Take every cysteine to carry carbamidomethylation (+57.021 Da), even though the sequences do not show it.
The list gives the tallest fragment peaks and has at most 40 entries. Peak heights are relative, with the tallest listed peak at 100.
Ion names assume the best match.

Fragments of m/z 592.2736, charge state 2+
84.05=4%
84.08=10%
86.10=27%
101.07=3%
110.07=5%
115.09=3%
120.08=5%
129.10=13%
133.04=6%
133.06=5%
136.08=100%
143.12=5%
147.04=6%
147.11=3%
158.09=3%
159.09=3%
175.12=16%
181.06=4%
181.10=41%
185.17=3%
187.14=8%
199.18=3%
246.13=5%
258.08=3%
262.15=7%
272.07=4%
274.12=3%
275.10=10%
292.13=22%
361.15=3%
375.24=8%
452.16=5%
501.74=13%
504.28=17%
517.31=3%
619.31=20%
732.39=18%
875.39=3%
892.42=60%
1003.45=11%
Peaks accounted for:
- y1, 175.12
- y2, 262.15
- y3, 375.24
- y4, 504.28
- y5, 619.31
- y6, 732.39
- y7, 892.42
- b2, 292.13
- b3, 452.16
- y1-NH3, 158.09
- y7-NH3, 875.39
- y8-NH3, 1003.45
- y8-H2O^2, 501.74
- b2-H2O, 274.12
- b2-NH3, 275.10
- imm E-H2O, 84.05
- imm L/I, 86.10
- imm Q, 101.07
- imm C(cam), 133.04
- imm Y, 136.08
Top hit: YQCLDELSR
Confidence: high
Alternatives: none in contention
Mods: only the fixed ones
Chemical formula: C49H78N14O18S
Theoretical neutral mass: 1182.5339 Da
Cleavages seen: 7 of 8
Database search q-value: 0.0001
Neutral mass: 1182.533 Da

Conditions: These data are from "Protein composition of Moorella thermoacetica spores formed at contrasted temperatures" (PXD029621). Sample species: Moorella thermoacetica ATCC 39073. Conditions of this sample: strain: ATCC 39073; material: spores; treatment: sporulation at 55 °C; medium: meat liver agar; extract: total spore protein extract. The digesting enzyme was trypsin. Instrument: Exactive Plus, HCD.